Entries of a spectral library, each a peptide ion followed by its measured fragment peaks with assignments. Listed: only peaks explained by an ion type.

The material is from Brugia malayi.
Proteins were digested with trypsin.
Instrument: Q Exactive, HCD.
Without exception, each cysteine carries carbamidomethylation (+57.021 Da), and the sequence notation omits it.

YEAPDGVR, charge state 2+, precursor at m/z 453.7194
[102.055]=4 (immonium E); [129.102]=21 (int GV-CO); [136.075]=100 (immonium Y); [157.096]=4 (int GV);
[175.118]=15 (y1); [265.117]=55 (a2); [270.107]=4 (int PDG); [272.146]=13 (y5++);
[293.111]=39 (b2); [331.207]=30 (y3); [446.234]=6 (y4); [543.287]=38 (y5);
[614.323]=54 (y6); [743.363]=16 (y7)
Certainty: 0.99

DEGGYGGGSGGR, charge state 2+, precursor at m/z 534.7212
[102.056]=15 (immonium E); [112.088]=11 (immonium R-NH3); [115.051]=8 (int GG); [136.076]=68 (immonium Y);
[158.093]=26 (y1-NH3); [175.119]=34 (y1); [215.114]=6 (y2-NH3); [217.082]=60 (a2);
[245.077]=40 (b2); [272.138]=7 (y3-NH3); [289.162]=7 (y3); [302.098]=10 (b3);
[355.666]=4 (y8++); [359.120]=14 (b4); [376.194]=4 (y4); [433.216]=8 (y5);
[490.238]=30 (y6); [530.231]=6 (y7-NH3); [547.259]=100 (y7); [710.322]=23 (y8);
[767.345]=15 (y9); [824.366]=46 (y10)
Certainty: 0.99